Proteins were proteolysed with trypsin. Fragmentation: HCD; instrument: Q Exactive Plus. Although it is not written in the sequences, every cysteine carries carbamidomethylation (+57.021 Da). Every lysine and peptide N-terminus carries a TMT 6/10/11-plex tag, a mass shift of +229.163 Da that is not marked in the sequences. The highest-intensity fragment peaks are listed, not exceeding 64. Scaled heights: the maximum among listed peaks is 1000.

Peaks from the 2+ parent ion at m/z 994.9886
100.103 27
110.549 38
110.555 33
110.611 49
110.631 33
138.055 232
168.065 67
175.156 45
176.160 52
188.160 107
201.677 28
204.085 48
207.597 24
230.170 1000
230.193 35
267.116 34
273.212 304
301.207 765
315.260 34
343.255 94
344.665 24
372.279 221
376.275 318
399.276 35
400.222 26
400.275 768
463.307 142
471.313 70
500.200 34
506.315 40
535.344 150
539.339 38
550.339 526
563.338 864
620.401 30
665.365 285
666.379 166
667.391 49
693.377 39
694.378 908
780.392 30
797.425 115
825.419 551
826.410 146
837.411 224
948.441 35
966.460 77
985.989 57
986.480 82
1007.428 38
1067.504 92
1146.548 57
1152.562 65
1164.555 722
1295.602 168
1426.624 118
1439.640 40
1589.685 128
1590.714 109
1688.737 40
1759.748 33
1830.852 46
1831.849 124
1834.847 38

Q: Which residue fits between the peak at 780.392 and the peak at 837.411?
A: Here the gap is 57.019, a match for glycine (G) with its residue mass of 57.021.

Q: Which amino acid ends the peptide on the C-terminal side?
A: That is lysine (K).

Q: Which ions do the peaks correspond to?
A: 230.170 -> intact tag, 694.378 -> b4, 563.338 -> b3, 400.275 -> b2, 301.207 -> b1, 1164.555 -> y9, 825.419 -> b5, 550.339 -> y3, 376.275 -> y1, 273.212 -> a1, 665.365 -> y4, 837.411 -> y6, 372.279 -> a2, 1295.602 -> y10, 666.379 -> a4, 535.344 -> a3, 463.307 -> y2, 1426.624 -> y11, 797.425 -> a5, 1067.504 -> y8, 986.480 -> p-NH3^2, 966.460 -> y7, 1152.562 -> b8, 985.989 -> p-H2O^2, 1146.548 -> y9-H2O, 1439.640 -> b11, 948.441 -> y7-H2O, 500.200 -> PTEGD internal, 780.392 -> y5

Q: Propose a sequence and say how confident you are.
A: AVYMMPTEGDDSSK - 0.99